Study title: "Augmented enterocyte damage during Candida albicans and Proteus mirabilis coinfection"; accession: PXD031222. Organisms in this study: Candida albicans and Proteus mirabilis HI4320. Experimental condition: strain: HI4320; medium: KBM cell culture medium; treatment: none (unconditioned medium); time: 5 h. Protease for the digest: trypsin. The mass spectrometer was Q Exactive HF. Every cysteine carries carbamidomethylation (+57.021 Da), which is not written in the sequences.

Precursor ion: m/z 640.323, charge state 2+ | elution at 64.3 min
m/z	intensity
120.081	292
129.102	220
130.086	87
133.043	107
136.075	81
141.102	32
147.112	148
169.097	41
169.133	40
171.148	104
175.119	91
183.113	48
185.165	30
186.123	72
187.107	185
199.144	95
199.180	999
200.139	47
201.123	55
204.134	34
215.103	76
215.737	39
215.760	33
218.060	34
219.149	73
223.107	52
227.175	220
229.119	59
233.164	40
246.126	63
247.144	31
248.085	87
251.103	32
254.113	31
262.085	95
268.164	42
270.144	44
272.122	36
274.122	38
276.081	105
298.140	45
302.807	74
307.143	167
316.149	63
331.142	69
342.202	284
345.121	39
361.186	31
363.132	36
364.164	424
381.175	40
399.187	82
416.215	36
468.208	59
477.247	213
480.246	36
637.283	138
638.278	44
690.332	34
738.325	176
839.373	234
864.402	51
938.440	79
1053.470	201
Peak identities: 147.11 is y1; 307.14 is y2; 364.16 is y3; 477.25 is y4; 637.28 is y5; 738.33 is y6; 839.37 is y7; 938.44 is y8; 1053.47 is y9; 227.18 is b2; 342.20 is b3; 129.10 is y1-H2O; 130.09 is y1-NH3; 199.18 is a2; 183.11 is VT-H2O internal; 187.11 is DV-CO internal; 201.12 is VT internal; 215.10 is DV internal; 218.06 is GC internal; 229.12 is ID internal; 246.13 is CI-CO internal; 262.09 is TC internal; 274.12 is CI internal; 298.14 is DVT-H2O internal; 316.15 is DVT internal; 331.14 is CIG internal; 345.12 is TTC-H2O internal; 363.13 is TTC internal; 133.04 is C(cam) immonium
Candidate: LIDVTTCIGCK
Probability: 0.99
Could also be: n/a
Modifications: only the fixed ones
Theoretical neutral mass: 1278.6312 Da
Protein match: Formate dehydrogenase iron-sulfur subunit (fdoH, B4F0S3)
Organism: Proteus mirabilis
Observed mass: 1278.631 Da
Order not fixed by the main ion series: none